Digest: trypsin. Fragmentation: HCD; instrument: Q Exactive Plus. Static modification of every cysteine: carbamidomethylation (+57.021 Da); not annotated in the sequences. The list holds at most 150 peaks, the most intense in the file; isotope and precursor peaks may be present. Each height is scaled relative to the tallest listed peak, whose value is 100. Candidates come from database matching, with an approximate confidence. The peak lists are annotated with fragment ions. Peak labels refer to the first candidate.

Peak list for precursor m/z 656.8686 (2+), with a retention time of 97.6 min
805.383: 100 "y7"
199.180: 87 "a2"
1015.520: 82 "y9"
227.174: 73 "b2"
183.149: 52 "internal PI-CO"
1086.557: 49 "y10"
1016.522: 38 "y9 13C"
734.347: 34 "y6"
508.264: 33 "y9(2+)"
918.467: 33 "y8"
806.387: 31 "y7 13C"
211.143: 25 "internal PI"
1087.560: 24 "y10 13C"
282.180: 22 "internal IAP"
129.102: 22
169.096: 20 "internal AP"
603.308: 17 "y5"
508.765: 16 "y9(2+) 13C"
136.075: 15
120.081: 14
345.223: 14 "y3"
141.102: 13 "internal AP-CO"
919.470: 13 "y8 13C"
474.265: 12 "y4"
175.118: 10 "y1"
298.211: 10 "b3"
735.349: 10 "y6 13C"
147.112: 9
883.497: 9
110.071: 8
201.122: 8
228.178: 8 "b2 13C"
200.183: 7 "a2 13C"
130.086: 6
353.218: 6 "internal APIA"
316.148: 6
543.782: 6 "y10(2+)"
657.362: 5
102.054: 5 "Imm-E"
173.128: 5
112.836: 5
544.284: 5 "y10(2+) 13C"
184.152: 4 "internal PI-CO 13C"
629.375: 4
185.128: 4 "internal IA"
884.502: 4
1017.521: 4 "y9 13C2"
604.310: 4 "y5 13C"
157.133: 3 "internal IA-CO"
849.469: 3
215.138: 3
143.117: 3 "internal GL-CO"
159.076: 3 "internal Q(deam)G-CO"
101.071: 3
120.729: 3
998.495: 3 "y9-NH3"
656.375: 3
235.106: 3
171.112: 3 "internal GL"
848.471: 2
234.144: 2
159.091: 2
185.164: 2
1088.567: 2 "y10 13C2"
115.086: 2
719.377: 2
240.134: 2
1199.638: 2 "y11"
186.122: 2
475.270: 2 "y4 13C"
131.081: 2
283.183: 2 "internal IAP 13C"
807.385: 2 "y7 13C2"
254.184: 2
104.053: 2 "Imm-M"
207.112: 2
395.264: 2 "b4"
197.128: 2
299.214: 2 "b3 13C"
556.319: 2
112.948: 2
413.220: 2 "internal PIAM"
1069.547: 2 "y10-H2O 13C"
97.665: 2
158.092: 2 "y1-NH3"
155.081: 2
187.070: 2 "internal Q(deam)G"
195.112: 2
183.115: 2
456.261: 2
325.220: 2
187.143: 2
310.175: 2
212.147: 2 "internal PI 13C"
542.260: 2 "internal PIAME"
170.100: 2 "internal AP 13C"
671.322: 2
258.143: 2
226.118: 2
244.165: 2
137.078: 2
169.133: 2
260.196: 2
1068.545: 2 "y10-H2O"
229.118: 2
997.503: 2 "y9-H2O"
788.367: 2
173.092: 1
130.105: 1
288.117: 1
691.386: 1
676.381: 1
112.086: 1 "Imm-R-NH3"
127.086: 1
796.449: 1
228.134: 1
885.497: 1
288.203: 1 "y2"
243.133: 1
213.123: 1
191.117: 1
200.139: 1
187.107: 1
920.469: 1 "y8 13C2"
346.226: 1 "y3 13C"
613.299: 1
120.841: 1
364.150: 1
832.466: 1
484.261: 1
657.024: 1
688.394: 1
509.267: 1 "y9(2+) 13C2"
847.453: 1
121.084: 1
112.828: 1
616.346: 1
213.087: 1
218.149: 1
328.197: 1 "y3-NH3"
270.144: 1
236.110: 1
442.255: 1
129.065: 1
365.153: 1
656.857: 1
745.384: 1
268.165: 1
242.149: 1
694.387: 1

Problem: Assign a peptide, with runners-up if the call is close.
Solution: LIAPIAMEQ(deam)GLR
Match probability: 0.99
Alternatives: n/a

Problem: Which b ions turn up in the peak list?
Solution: b2, b3 and b4.